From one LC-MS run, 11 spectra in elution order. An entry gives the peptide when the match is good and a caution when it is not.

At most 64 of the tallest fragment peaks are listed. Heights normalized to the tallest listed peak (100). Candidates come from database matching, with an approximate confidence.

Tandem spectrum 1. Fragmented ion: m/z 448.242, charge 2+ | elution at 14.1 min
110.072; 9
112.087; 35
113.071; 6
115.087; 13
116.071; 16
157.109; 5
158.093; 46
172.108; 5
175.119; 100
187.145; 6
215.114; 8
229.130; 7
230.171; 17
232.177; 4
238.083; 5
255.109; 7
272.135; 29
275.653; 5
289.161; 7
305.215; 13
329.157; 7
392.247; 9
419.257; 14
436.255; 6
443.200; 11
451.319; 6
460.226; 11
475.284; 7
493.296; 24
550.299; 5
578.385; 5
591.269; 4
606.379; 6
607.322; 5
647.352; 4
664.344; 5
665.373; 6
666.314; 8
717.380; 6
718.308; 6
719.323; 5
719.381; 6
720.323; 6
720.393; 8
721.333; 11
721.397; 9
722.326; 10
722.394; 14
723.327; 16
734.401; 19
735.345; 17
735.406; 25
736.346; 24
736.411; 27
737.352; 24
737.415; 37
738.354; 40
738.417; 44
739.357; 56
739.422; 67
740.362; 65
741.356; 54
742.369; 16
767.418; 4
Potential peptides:
#1 (tmtpro)-MGGGGGR, fairly confident
Calculated mass: 894.4666 Da
Matched intensity: 27%
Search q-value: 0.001
Measured neutral mass: 894.469 Da
What each peak is:
112.09,R-NH3 immonium
157.11,y1-H2O
158.09,y1-NH3
175.12,y1
215.11,y2-NH3
272.14,y3-NH3
289.16,y3
305.22,tag ion
329.16,y4-NH3
436.26,b1
443.20,y6-NH3
460.23,y6
550.30,b3
607.32,b4
664.34,b5

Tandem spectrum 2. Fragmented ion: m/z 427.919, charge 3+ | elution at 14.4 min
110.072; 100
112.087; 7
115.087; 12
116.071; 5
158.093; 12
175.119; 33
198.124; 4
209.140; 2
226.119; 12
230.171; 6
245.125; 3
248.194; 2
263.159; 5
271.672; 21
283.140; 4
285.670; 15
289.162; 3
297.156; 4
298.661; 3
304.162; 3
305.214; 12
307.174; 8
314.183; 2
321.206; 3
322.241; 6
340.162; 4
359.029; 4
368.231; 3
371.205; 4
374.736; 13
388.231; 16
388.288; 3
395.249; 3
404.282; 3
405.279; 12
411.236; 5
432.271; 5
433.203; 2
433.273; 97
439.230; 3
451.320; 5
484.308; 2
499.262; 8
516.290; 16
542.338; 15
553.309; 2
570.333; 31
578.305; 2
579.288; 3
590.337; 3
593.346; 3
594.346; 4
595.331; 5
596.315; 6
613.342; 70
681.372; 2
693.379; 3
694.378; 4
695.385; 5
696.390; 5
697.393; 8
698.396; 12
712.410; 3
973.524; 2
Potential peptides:
#1 (tmtpro)-QHVPQGGVR, confident
Calculated mass: 1280.7274 Da
Matched intensity: 74%
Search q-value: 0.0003
Measured neutral mass: 1280.735 Da
What each peak is:
110.07,H immonium
112.09,R-NH3 immonium
158.09,y1-NH3
175.12,y1
198.12,internal PQ-CO
226.12,internal PQ
283.14,internal PQG
285.67,b2 2+
298.66,y6-NH3 2+
305.21,tag ion
307.17,y6 2+
314.18,y3-NH3
340.16,internal PQGG
371.21,y4-NH3
388.23,y4
405.28,a1
433.27,b1
439.23,internal PQGGV
499.26,y5-NH3
516.29,y5
542.34,a2
553.31,b2-NH3
570.33,b2
596.32,y6-NH3
613.34,y6
695.39,y7-NH3
712.41,y7

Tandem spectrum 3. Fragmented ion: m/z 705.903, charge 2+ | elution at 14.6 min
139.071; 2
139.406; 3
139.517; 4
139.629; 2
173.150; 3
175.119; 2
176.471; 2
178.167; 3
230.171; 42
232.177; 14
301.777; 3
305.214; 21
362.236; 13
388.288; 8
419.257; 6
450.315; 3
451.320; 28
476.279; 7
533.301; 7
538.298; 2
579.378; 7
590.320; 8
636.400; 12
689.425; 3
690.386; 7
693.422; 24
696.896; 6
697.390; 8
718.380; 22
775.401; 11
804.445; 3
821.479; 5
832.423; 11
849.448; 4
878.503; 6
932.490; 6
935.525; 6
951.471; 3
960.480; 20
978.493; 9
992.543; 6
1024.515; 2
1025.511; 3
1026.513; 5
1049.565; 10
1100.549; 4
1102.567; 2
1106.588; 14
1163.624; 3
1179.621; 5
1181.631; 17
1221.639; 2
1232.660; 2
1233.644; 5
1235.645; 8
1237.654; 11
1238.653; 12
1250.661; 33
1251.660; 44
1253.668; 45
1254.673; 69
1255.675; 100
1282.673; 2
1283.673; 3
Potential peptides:
#1 (tmtpro)-GGGGGQGGQK(tmtpro), confident
Calculated mass: 1409.7872 Da
Matched intensity: 34%
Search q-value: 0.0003
Measured neutral mass: 1409.791 Da
What each peak is:
305.21,tag ion
362.24,b1
419.26,b2
451.32,y1
476.28,b3
533.30,b4
579.38,y2
590.32,b5
636.40,y3
690.39,a6
693.42,y4
696.90,precursor-H2O 2+
697.39,precursor-NH3 2+
718.38,b6
775.40,b7
821.48,y5
832.42,b8
878.50,y6
932.49,a9
935.53,y7
960.48,b9
992.54,y8
1049.57,y9

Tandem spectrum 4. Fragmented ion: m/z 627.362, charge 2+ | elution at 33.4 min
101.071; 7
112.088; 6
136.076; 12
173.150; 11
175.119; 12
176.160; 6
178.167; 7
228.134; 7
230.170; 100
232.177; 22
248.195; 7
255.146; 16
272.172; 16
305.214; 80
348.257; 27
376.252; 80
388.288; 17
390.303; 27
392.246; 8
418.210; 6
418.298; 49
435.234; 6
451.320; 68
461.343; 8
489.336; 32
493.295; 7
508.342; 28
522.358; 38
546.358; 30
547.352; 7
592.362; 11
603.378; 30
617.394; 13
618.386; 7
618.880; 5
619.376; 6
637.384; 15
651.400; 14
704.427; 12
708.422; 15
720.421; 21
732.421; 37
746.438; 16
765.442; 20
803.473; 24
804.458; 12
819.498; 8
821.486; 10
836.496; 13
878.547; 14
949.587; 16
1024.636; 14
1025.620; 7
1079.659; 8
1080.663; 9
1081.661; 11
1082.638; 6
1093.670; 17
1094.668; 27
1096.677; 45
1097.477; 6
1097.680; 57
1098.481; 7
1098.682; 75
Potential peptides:
#1 (tmtpro)-STVQVYPR, fairly confident
Calculated mass: 1252.7100 Da
Matched intensity: 15%
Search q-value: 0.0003
Measured neutral mass: 1252.709 Da
What each peak is:
101.07,Q immonium
112.09,R-NH3 immonium
136.08,Y immonium
175.12,y1
255.15,y2-NH3
272.17,y2
305.21,tag ion
392.25,b1
418.21,y3-NH3
435.23,y3
493.30,b2
592.36,b3
720.42,b4

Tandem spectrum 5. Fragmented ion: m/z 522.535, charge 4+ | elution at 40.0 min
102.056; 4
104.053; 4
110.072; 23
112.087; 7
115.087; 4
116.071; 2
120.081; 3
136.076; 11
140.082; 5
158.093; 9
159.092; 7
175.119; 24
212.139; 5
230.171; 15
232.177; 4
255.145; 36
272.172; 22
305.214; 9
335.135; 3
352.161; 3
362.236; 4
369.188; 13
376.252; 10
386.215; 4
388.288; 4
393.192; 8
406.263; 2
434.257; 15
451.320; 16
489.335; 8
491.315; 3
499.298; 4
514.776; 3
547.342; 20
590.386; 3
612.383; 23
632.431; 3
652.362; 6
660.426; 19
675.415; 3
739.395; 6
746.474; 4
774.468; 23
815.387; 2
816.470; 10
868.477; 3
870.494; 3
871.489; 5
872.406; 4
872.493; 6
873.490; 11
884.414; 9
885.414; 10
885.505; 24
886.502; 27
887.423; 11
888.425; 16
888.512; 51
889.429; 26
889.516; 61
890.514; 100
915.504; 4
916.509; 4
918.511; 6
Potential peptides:
#1 (tmtpro)-ALWHSEVHDEQK(tmtpro), leaning
Measured neutral mass: 2086.111 Da
What each peak is:
102.06,E immonium
110.07,H immonium
159.09,W immonium
305.21,tag ion
376.25,b1
451.32,y1
489.34,b2
514.78,b6 2+
675.42,b3

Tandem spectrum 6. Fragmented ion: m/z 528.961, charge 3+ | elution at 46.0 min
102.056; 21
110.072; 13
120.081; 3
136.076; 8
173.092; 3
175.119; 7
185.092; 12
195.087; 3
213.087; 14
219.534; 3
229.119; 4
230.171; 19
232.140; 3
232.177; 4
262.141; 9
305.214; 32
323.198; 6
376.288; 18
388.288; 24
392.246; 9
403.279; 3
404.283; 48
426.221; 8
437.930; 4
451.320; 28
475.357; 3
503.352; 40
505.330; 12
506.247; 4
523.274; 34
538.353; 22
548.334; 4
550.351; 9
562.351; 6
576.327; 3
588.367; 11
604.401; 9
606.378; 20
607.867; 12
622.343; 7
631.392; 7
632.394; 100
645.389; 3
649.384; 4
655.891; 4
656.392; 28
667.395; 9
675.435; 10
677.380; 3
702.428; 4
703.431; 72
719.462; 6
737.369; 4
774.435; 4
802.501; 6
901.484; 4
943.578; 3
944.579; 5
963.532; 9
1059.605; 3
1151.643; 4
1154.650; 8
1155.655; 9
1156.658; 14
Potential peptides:
#1 (tmtpro)-SLTLEDVPGHGR, confident
Calculated mass: 1583.8592 Da
Matched intensity: 25%
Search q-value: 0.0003
Measured neutral mass: 1583.861 Da
What each peak is:
102.06,E immonium
110.07,H immonium
175.12,y1
232.14,y2
262.14,y5 2+
305.21,tag ion
392.25,b1
426.22,y4
505.33,b2
506.25,y5-NH3
523.27,y5
588.37,b3-H2O
606.38,b3
622.34,y6
719.46,b4
737.37,y7
963.53,b6
Probable co-eluting peptide: (tmtpro)-VVEAVPDK(tmtpro)ESK(tmtpro)/4 at m/z 529.07, with y1 451.32, b2 503.35, y2 538.35, b3 632.39, y3 667.40, b4 703.43, b5 802.50

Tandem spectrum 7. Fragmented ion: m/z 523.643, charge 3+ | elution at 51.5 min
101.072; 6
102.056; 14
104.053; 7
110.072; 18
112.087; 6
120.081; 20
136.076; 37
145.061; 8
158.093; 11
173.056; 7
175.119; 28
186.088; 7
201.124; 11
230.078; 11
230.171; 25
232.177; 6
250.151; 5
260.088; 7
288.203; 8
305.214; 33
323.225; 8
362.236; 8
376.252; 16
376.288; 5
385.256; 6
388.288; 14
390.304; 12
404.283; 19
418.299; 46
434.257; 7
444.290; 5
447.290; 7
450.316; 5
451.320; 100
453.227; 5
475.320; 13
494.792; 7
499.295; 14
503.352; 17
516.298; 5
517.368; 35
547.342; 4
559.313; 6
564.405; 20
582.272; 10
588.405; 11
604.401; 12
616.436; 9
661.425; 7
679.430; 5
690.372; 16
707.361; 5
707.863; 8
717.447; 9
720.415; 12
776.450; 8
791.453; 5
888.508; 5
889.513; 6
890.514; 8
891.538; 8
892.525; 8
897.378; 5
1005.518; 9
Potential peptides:
#1 (tmtpro)-LVSGDGGDLK(tmtpro), confident
Calculated mass: 1567.9067 Da
Matched intensity: 37%
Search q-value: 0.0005
Measured neutral mass: 1567.907 Da
What each peak is:
230.08,internal GDG
260.09,internal SGD
305.21,tag ion
390.30,a1
418.30,b1
451.32,y1
517.37,b2
564.41,y2
604.40,b3
661.43,b4
679.43,y3
776.45,b5
1005.52,b8

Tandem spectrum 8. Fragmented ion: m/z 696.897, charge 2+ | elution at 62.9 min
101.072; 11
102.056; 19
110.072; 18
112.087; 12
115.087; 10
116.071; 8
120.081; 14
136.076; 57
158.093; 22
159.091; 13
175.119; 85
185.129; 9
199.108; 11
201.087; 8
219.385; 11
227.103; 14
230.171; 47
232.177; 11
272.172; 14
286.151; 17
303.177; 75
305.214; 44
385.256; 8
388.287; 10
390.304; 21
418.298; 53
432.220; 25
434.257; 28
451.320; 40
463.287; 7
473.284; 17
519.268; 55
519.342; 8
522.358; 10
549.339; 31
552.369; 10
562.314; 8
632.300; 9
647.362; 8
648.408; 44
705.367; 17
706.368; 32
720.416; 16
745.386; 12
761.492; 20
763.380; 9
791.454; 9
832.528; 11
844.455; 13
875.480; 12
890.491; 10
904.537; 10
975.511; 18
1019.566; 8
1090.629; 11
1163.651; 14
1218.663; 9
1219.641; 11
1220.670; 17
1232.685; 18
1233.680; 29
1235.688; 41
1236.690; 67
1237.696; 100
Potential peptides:
#1 (tmtpro)-LMVIAEEQR, confident
Calculated mass: 1391.7767 Da
Matched intensity: 37%
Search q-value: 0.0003
Measured neutral mass: 1391.779 Da
What each peak is:
101.07,Q immonium
102.06,E immonium
112.09,R-NH3 immonium
158.09,y1-NH3
175.12,y1
286.15,y2-NH3
303.18,y2
305.21,tag ion
390.30,a1
418.30,b1
432.22,y3
549.34,b2
632.30,y5
648.41,b3
745.39,y6
761.49,b4
832.53,b5
844.46,y7
1218.66,b8

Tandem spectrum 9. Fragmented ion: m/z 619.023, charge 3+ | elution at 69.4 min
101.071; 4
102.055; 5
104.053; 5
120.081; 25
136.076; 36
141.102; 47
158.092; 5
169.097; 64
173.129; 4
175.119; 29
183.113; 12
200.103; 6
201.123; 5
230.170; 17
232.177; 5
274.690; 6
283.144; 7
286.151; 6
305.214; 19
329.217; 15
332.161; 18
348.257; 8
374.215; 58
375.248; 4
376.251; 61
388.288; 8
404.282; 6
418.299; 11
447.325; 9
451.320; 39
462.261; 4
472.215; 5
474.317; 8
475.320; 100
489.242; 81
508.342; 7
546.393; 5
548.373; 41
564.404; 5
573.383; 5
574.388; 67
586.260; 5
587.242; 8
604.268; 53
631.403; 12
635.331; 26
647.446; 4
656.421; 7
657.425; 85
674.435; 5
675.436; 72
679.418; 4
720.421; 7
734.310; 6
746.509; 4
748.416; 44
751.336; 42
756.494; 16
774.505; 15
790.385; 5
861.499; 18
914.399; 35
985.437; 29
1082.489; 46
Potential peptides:
#1 (tmtpro)-GDTGLLVTDMPK(tmtpro), fairly confident
Calculated mass: 1854.0418 Da
Matched intensity: 15%
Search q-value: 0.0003
Measured neutral mass: 1854.047 Da
What each peak is:
104.05,M immonium
274.69,y2 2+
305.21,tag ion
451.32,y1
548.37,y2
635.33,b4
679.42,y3
720.42,a5
748.42,b5
861.50,b6

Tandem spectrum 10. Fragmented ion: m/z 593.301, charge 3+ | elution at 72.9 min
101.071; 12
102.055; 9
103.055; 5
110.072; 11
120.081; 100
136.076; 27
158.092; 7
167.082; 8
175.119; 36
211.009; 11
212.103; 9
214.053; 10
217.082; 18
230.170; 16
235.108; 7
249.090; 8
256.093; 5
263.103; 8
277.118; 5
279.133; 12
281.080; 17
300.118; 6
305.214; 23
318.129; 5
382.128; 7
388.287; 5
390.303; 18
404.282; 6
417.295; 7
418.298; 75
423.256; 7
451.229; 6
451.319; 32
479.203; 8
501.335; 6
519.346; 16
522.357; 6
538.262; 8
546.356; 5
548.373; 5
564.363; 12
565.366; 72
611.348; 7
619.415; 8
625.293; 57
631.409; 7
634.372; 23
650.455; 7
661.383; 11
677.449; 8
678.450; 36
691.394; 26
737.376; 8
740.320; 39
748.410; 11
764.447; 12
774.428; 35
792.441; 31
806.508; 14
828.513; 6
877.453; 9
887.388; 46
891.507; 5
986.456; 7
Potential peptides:
#1 (tmtpro)-LTDGTVFDSSFER, confident
Calculated mass: 1776.8855 Da
Matched intensity: 57%
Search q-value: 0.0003
Measured neutral mass: 1776.881 Da
What each peak is:
102.06,E immonium
120.08,F immonium
158.09,y1-NH3
175.12,y1
217.08,internal TD
235.11,internal SF
263.10,internal FD
277.12,internal FE
305.21,tag ion
390.30,a1
418.30,b1
451.23,y3
501.34,b2-H2O
519.35,b2
538.26,y4
625.29,y5
634.37,b3
691.39,b4
740.32,y6
764.45,a5
774.43,b5-H2O
792.44,b5
887.39,y7
891.51,b6
986.46,y8

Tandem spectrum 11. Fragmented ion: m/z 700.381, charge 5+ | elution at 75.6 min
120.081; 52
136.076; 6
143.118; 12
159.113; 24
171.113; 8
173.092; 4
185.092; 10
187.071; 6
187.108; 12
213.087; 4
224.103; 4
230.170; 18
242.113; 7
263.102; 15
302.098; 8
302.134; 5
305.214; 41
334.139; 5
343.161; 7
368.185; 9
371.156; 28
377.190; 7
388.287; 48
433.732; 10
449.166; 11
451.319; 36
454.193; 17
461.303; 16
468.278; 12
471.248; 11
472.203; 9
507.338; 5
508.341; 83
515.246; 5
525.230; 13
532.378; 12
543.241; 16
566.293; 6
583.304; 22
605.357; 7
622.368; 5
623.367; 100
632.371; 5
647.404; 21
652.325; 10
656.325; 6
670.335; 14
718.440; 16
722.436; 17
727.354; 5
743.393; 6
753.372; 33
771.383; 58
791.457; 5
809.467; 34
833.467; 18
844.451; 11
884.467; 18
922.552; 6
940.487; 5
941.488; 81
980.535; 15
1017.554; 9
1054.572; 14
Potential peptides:
#1 (tmtpro)-YDSTLGIFDADVK(tmtpro)PSGETAISVDGK(tmtpro), confident
Calculated mass: 3496.8759 Da
Matched intensity: 78%
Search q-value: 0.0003
Measured neutral mass: 3496.869 Da
What each peak is:
120.08,F immonium
136.08,Y immonium
143.12,internal LG-CO
159.11,internal SV-CO
171.11,internal LG
173.09,internal TA
185.09,internal PS
187.07,internal DA
187.11,internal SV
224.10,internal PSG-H2O
242.11,internal PSG
263.10,internal FD
302.10,internal DAD
302.13,internal ETA
305.21,tag ion
334.14,internal FDA
371.16,internal PSGE
449.17,internal FDAD
451.32,y1
468.28,b1
472.20,internal PSGET
508.34,y2
532.38,internal VK(tmtpro)
543.24,internal PSGETA
583.30,b2
605.36,y3-H2O
623.37,y3
647.40,internal DVK(tmtpro)
652.33,b3-H2O
670.34,b3
718.44,internal ADVK(tmtpro)
722.44,y4
743.39,a4
753.37,b4-H2O
771.38,b4
791.46,y5-H2O
809.47,y5
884.47,b5
922.55,y6
941.49,b6
1017.55,b13 2+
1054.57,b7

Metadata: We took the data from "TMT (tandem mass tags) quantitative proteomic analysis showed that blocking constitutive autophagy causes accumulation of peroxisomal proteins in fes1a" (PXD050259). The sample derives from Arabidopsis thaliana. The study asks how autophagy contributes to acquired thermotolerance in Arabidopsis lacking the HSP70 co-chaperone FES1a. atg7 and atg7 fes1a seedlings were heat-acclimated, exposed to lethal heat stress and allowed to recover for 24 h, with unstressed seedlings as controls, in three biological replicates. Proteomes were compared by TMT quantitative proteomics. The sample was digested using trypsin. Peptides were fragmented with HCD and the spectra were recorded on Q Exactive HF.